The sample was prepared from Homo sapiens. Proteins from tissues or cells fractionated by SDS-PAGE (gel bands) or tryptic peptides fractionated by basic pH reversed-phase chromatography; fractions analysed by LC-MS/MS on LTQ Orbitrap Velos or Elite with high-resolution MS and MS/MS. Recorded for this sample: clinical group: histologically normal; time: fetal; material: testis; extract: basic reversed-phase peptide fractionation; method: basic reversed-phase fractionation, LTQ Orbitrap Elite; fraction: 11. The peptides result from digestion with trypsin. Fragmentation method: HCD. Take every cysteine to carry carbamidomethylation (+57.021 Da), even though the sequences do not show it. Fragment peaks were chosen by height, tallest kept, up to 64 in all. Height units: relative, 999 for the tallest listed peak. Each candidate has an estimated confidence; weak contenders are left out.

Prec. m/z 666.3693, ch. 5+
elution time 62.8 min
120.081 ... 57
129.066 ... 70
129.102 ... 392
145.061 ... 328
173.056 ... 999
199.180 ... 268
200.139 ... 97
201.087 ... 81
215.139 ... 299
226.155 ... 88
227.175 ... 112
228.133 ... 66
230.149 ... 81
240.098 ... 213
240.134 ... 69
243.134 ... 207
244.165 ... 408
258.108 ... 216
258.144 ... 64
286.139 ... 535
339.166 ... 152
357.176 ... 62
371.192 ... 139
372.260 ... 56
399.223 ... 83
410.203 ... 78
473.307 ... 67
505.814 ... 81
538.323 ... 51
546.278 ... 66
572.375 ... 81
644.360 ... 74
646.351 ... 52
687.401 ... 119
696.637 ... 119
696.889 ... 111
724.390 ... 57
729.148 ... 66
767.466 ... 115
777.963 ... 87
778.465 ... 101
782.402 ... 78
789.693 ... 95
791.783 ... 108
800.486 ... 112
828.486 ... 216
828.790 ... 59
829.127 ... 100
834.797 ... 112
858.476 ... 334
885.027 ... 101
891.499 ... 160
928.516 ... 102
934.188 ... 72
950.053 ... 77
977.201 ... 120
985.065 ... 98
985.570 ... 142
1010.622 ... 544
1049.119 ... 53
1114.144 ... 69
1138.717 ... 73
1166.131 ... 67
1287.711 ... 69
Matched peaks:
imm. F	120.081
y1-H2O	129.102
a1	145.061
b1	173.056
int LL-CO	199.180
int KA	200.139
int AE	201.087
int IT	215.139
y2-H2O	226.155
int LL	227.175
int QV	228.133
int TK	230.149
int EQ-H2O	240.098
int LE	243.134
y2	244.165
int EQ	258.108
a2	258.144
b2	286.139
int EQV-H2O	339.166
int EQV	357.176
int LEQ	371.192
y3	372.260
b3	399.223
y4	473.307
y9++	505.814
int PILDV	538.323
y5	572.375
y6	687.401
y14++	777.963
y14++ isotope	778.465
y21+++	791.783
y7	800.486
y15++	828.486
y22+++	834.797
y23+++	858.476
y16++	885.027
y24+++	891.499
y25+++	934.188
y26+++	977.201
y18++	985.065
y18++ isotope	985.570
y9	1010.622
y19++	1049.119
y10	1138.717
Putative peptide: [Carbamyl]-ELLEQVAEFEKAEITSSNKKPILDVTKPK
Match probability: 99%
Modified residues: carbamylation on the N-terminus | Chemical formula: C148H247N37O49 | Theoretical neutral mass: 3326.7973 Da | Precursor error: +3.8 ppm | Protein match: Leucine zipper transcription factor-like protein 1 (LZTFL1, Q9NQ48) | Protein positions: 109-137 | Protein's organism: Homo sapiens